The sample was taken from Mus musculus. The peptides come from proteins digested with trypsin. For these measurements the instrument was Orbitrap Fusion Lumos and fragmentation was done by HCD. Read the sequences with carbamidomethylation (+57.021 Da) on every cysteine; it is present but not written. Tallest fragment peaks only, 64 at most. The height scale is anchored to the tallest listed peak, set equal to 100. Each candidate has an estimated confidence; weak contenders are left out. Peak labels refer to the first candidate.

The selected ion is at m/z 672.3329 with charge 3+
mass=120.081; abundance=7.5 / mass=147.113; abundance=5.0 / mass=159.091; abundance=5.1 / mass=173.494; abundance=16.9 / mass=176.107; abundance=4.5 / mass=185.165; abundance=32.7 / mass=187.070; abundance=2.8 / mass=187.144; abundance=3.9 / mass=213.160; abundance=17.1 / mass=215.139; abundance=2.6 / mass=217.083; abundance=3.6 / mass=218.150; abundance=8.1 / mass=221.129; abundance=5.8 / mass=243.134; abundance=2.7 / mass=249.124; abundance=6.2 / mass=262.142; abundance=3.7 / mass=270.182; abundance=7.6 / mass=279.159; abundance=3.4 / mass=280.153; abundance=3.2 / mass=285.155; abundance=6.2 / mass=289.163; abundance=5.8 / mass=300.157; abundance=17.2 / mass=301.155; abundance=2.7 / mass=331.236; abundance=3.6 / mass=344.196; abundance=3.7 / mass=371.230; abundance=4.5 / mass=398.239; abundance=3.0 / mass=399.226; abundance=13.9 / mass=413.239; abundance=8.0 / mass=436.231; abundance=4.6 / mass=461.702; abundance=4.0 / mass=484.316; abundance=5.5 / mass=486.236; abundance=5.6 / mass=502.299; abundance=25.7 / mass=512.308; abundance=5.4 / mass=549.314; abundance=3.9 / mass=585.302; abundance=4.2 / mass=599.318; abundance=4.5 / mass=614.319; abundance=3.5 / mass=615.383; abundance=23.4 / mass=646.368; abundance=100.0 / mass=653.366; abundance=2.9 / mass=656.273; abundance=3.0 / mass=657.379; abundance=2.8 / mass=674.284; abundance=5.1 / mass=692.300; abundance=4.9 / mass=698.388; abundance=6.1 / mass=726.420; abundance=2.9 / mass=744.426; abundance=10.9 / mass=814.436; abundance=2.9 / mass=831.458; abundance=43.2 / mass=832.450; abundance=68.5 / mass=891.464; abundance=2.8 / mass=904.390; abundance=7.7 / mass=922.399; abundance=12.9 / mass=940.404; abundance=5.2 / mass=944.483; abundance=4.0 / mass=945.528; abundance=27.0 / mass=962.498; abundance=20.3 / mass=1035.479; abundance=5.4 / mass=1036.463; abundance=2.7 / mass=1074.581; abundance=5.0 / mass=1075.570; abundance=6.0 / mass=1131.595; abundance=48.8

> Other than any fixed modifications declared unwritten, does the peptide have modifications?
Nope.

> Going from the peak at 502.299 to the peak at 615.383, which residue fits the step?
With a residue mass of 113.084, leucine or isoleucine (L/I) matches the gap of 113.084.

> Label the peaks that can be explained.
147.113 -> y1 +K; 218.150 -> y2 +A; 331.236 -> y3 +I; 502.299 -> y5 +GN; 615.383 -> y6 +L; 744.426 -> y7 +E; 831.458 -> y8 +S; 962.498 -> y9 +M; 249.124 -> b2 +FT; 940.404 -> b8; 726.420 -> y7-H2O; 814.436 -> y8-NH3; 944.483 -> y9-H2O; 344.196 -> b3-H2O; 922.399 -> b8-H2O; 1035.479 -> b9-H2O; 221.129 -> a2; 285.155 -> internal LGN; 300.157 -> internal ELG; 398.239 -> internal LGNI; 120.081 -> imm(F)

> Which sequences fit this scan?
1. FTLSCTETLMSELGNIAK, 0.99

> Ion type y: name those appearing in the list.
y1, y2, y3, y5, y6, y7, y8 and y9.

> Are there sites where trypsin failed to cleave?
There are none.